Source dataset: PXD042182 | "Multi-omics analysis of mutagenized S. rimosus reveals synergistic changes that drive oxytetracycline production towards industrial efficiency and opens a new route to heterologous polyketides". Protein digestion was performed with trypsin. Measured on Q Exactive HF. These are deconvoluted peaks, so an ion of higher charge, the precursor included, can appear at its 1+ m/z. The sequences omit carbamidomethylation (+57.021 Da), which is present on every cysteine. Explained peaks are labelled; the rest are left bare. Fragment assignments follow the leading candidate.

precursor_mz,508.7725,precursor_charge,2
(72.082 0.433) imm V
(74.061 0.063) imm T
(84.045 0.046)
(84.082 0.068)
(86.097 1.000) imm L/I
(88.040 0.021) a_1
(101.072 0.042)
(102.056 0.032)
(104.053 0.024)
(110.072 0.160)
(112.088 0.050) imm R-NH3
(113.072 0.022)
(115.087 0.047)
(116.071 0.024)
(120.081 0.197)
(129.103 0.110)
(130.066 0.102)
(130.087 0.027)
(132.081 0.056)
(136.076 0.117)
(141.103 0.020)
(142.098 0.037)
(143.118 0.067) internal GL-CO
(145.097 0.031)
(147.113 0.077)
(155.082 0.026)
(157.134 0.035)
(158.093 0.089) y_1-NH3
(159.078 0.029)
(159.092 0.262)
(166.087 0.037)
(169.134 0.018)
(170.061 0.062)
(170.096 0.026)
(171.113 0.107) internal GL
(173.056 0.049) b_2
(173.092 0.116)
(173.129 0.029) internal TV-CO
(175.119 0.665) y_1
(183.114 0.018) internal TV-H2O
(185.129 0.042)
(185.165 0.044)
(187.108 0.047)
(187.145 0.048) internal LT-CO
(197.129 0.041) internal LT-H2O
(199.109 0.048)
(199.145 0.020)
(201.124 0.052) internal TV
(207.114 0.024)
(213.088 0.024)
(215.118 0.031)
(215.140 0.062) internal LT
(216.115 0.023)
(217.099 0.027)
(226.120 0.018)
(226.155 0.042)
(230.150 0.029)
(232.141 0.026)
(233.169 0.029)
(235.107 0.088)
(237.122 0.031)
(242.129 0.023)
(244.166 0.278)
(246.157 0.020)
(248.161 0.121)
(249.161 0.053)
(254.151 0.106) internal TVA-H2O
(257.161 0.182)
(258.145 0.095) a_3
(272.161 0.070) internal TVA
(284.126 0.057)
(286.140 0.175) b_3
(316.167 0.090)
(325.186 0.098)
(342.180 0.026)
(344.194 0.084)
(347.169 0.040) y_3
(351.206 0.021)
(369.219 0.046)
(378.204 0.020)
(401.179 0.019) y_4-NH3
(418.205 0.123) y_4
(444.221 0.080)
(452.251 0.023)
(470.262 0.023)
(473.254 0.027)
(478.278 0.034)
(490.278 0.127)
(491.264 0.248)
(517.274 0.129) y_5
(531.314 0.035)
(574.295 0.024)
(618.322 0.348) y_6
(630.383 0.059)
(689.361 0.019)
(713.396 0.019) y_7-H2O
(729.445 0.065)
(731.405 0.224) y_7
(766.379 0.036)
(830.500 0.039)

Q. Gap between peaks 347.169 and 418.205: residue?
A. Difference 71.036, in line with alanine (A) (residue mass 71.037).

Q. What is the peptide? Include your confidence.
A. DGLLTVAGDR, probability 99%

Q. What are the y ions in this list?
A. y1, y3, y4, y5, y6 and y7.

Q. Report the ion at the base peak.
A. That peak, m/z 86.097, is imm L/I: the immonium ion of leucine or isoleucine.